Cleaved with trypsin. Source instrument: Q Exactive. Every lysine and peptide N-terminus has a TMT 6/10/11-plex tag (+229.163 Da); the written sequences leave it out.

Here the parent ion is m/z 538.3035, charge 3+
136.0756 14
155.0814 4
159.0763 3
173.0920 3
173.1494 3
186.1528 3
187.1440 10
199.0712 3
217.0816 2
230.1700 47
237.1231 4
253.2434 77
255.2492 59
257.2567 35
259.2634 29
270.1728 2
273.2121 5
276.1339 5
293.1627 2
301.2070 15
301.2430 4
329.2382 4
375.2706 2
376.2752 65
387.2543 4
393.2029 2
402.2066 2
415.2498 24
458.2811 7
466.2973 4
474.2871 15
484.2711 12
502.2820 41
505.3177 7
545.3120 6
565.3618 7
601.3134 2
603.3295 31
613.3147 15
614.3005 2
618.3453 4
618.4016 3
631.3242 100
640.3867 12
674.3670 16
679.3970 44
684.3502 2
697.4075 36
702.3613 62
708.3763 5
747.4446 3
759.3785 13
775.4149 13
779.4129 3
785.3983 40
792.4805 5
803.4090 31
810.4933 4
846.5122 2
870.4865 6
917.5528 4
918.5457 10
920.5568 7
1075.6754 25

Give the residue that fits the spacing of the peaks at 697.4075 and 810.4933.
The gap equals 113.0858 and corresponds to leucine or isoleucine (L/I), which has a residue mass of 113.0841.

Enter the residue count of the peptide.
The peptide has 11 residues.

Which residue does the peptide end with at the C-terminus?
That is lysine (K).

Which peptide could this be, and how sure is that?
ANSEATLGTYK
How sure: confident, 99%

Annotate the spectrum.
136.0756 imm Y
155.0814 int. AT-H2O
159.0763 int. GT
173.0920 int. AT
199.0712 int. SE-H2O
217.0816 int. SE
230.1700 whole tag
270.1728 y2++
273.2121 a1
301.2070 b1
376.2752 y1
387.2543 a2
415.2498 b2
474.2871 a3
484.2711 b3-H2O
502.2820 b3
603.3295 a4
613.3147 b4-H2O
614.3005 b4-NH3
631.3242 b4
640.3867 y3
674.3670 a5
679.3970 y4-H2O
684.3502 b5-H2O
697.4075 y4
702.3613 b5
775.4149 a6
785.3983 b6-H2O
792.4805 y5-H2O
803.4090 b6
810.4933 y5